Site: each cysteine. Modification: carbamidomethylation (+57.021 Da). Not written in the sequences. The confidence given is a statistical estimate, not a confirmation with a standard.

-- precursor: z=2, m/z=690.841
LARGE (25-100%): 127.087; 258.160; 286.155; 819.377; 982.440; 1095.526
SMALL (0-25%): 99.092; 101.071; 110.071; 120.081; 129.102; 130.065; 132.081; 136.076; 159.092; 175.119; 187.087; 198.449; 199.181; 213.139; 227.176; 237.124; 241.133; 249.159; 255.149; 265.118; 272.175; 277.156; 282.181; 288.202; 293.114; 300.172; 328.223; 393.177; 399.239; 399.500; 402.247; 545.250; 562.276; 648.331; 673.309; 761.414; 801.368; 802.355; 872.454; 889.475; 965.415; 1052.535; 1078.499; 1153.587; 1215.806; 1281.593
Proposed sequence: VWLYEQCNLR
Estimated probability: 0.99
PTMs: only the fixed ones | Molecular formula: C62H93N17O17S | Monoisotopic mass: 1379.6656 Da | Intensity explained: 71% | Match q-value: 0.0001 | Protein: Small nuclear ribonucleoprotein E (A0A3Q0KUZ7) | Position in protein: 31-40
Ion assignments: 175.119 -> y(1) | 288.202 -> y(2) | 402.247 -> y(3) | 562.276 -> y(4) | 819.377 -> y(6) | 982.440 -> y(7) | 1095.526 -> y(8) | 1281.593 -> y(9) | 286.155 -> b(2) | 399.239 -> b(3) | 545.250 -> y(4)-NH3 | 673.309 -> y(5)-NH3 | 801.368 -> y(6)-H2O | 802.355 -> y(6)-NH3 | 965.415 -> y(7)-NH3 | 1078.499 -> y(8)-NH3 | 258.160 -> a(2) | 249.159 -> internal-LY-CO | 265.118 -> internal-YE-CO | 272.175 -> internal-WL-CO | 277.156 -> internal-LY | 293.114 -> internal-YE | 300.172 -> internal-WL | 101.071 -> imm Q | 136.076 -> imm Y | 159.092 -> imm W
Probably mixed in: IITYQIGSELSR, 2+, precursor 690.38. Ions: 227.176 -> b(2) | 328.223 -> b(3) | 648.331 -> y(6) | 761.414 -> y(7) | 889.475 -> y(8) | 1052.535 -> y(9) | 1153.587 -> y(10)

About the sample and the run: Species: Schistosoma mansoni. Recorded for this sample: material: esophageal fragment; time: adult, 45 days after mouse infection. Digestion was done with trypsin.